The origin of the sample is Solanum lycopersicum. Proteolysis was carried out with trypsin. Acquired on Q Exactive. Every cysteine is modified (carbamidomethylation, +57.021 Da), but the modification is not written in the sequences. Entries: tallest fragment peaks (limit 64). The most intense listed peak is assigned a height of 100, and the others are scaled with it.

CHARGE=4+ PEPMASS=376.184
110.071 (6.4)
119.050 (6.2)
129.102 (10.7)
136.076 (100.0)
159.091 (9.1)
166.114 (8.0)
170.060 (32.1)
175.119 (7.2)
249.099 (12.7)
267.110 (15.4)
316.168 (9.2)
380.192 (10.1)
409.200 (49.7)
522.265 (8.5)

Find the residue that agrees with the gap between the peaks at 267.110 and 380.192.
Taking the difference yields 113.082, in agreement with leucine or isoleucine (L/I), residue mass 113.084.

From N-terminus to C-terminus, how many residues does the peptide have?
The peptide is 13 residues long.

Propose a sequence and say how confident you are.
1) EHIAAYGEGNERR - 0.99

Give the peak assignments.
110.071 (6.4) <imm(H)>
119.050 (6.2) <unknown>
129.102 (10.7) <unknown>
136.076 (100.0) <imm(Y)>
159.091 (9.1) <unknown>
166.114 (8.0) <y2^2>
170.060 (32.1) <unknown>
175.119 (7.2) <y1>
249.099 (12.7) <b2-H2O>
267.110 (15.4) <b2>
316.168 (9.2) <y5^2>
380.192 (10.1) <b3>
409.200 (49.7) <y7^2>
522.265 (8.5) <b5>

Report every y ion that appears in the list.
y1, y2, y5 and y7.